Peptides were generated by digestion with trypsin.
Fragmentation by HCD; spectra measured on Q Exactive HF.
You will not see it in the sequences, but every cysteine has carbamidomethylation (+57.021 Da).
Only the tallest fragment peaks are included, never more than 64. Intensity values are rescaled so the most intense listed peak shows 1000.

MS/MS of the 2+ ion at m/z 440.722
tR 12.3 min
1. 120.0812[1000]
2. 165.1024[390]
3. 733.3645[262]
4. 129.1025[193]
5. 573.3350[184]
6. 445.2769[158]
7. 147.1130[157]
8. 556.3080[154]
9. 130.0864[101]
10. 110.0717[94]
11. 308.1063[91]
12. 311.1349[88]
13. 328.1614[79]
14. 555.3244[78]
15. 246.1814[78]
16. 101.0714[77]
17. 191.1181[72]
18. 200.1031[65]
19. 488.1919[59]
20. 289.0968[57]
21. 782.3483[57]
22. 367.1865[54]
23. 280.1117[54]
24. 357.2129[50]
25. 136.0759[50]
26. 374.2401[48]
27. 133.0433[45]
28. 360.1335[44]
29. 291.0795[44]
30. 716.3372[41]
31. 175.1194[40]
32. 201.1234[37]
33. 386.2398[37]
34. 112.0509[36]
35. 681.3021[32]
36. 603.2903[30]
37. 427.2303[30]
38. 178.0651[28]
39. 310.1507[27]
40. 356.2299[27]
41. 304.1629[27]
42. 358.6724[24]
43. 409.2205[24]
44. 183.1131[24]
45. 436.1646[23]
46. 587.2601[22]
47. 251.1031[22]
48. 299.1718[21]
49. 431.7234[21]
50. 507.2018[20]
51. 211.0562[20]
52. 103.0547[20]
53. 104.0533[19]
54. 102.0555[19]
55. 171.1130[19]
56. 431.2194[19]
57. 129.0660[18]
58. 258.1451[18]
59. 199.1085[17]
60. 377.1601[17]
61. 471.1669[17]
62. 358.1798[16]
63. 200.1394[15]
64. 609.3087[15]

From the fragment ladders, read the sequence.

The precursor at m/z 440.722 with charge 2+ has a neutral mass of 879.429 Da.

y series, read from the C-terminus, beginning at water plus a proton (19.018):
y1 147.1130: +128.0952 = K
y2 246.1814: +99.0684 = V
y3 374.2401: +128.0587 = Q
y4 445.2769: +71.0368 = A
y5 573.3350: +128.0581 = Q
y6 733.3645: +160.0295 = C(+57.02)
The whole peptide (MH+) lies 147.07 above the last y ion, matching F

We read the b series from the N-terminus, starting from a proton (1.007):
b2 308.1063: +307.0990 = a gap that fits C(+57.02) + F (order open)
b3 436.1646: +128.0583 = Q
b4 507.2018: +71.0372 = A
Last b ion to MH+ minus water: 355.22 = a gap that this step does not resolve

The spectrum matches FCQAQVK, whose calculated mass is 879.427 Da.

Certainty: 99%
Assignments: 147.11 (y1), 246.18 (y2), 374.24 (y3), 445.28 (y4), 573.34 (y5), 733.36 (y6), 367.19 (y6++), 308.11 (b2), 436.16 (b3), 507.20 (b4), 129.10 (y1-H2O), 130.09 (y1-NH3), 356.23 (y3-H2O), 357.21 (y3-NH3), 556.31 (y5-NH3), 716.34 (y6-NH3), 358.67 (y6-NH3++), 280.11 (a2), 200.10 (internal QA), 289.10 (internal CQ), 299.17 (internal AQV), 328.16 (internal QAQ), 360.13 (internal CQA), 427.23 (internal QAQV), 488.19 (internal CQAQ), 101.07 (Imm-Q), 120.08 (Imm-F), 133.04 (Imm-C(cam))